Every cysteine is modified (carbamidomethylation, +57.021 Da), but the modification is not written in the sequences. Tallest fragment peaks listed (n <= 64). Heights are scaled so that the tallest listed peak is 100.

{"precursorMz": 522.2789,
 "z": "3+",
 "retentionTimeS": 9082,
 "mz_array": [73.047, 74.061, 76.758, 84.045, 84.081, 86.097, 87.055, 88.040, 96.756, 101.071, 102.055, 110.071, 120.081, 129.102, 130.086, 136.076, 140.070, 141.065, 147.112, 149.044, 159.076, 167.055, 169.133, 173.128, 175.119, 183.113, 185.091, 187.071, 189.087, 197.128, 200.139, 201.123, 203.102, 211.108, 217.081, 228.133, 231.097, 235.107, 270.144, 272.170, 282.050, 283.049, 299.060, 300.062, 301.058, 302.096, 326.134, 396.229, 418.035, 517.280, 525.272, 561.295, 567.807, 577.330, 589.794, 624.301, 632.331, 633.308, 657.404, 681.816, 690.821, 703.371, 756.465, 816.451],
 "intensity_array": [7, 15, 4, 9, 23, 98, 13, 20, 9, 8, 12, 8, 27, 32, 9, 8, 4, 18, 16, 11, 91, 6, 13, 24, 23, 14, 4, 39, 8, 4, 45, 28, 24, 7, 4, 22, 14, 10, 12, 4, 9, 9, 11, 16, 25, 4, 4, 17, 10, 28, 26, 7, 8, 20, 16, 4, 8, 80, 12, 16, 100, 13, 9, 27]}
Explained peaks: y1++ at 74.061, E-H2O immonium at 84.045, K-NH3 immonium at 84.081, L/I immonium at 86.097, N immonium at 87.055, D immonium at 88.040, E immonium at 102.055, F immonium at 120.081, y1-H2O+ at 129.102, y1-NH3+ at 130.086, y1+ at 147.112, y3++ at 197.128, a2+ at 203.102, b2+ at 231.097, y10++ at 567.807, y5+ at 577.330
Proposed peptides:
- TESIKDSLNPSFVK (probable)
Molecular formula: C69H113N17O24 | Precursor error: +0.3 ppm | Share of listed intensity explained: 28% | Cleavages seen: 5 of 13 | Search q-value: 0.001 | Protein match: C2 domain-containing protein (TRIADDRAFT_33811, B3SD98) | Location: 55-68
Another precursor seems to contribute: NILAASALDR/2 at m/z 522.30, with y1+ at 175.119, b2+ at 228.133, y5+ at 561.295, y6+ at 632.331, y7+ at 703.371, y8+ at 816.451

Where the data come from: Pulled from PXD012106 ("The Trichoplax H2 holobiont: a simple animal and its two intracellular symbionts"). The sample was taken from Trichoplax sp. H2. Recorded for this sample: material: whole animals. The peptides come from proteins digested with trypsin. MS2 spectra: HCD, acquired on Q Exactive.